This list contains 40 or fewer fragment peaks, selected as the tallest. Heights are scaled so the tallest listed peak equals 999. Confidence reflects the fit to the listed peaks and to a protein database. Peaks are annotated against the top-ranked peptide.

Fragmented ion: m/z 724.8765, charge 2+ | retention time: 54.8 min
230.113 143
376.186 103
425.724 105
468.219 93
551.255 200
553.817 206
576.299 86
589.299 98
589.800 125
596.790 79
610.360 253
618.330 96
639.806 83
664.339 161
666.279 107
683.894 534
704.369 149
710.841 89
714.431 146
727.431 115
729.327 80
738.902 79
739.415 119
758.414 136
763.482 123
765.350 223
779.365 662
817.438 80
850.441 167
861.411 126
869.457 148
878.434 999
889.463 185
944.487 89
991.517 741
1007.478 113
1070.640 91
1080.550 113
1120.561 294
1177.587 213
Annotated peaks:
765.350  y_6
878.434  y_7 +L
991.517  y_8 +L
1120.561  y_9 +E
861.411  y_7-NH3
Candidate: IQSELLM[Oxidation]TPC[Carbamidomethyl]LK (90%)
Modifications: oxidation on M7 and carbamidomethylation on C10
Elemental formula: C62H109N15O20S2
Matched intensity: 31%
Backbone bonds with an ion: 4 of 11
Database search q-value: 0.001
Source protein: (thale cress) hypothetical protein (AN1_LOCUS17855, A0A654FNH1)
Neutral mass: 1447.738 Da
Residues the ladder does not order: I1-S3, M7-K12

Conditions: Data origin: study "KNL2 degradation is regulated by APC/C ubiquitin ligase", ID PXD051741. The sample was prepared from Arabidopsis thaliana. Digestion was done with trypsin. Instrument = maXis.